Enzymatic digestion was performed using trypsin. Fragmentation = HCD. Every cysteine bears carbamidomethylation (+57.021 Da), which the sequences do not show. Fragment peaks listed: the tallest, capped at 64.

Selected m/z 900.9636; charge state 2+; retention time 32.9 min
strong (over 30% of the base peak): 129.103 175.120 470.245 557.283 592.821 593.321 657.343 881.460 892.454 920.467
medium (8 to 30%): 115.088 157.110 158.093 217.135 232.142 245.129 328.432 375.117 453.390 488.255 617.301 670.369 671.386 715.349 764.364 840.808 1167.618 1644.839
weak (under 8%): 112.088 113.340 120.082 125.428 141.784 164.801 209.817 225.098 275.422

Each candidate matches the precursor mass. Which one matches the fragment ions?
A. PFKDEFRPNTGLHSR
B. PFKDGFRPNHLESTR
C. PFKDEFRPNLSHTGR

PFKDEFRPNLSHTGR, candidate C. Count the b and y ions that match: 10 for A, 4 for B and 13 for C.

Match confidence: 0.99
Identified fragments: 112.088 -> imm. R-NH3; 120.082 -> imm. F; 157.110 -> y1-H2O; 158.093 -> y1-NH3; 175.120 -> y1; 217.135 -> a2; 225.098 -> int SH; 232.142 -> y2; 245.129 -> b2; 470.245 -> y4; 488.255 -> b4; 557.283 -> y5; 592.821 -> y10++; 593.321 -> y10++ isotope; 617.301 -> b5; 657.343 -> y11++; 670.369 -> y6; 764.364 -> b6; 881.460 -> y8; 892.454 -> parent-NH3++; 920.467 -> b7; 1167.618 -> y10-NH3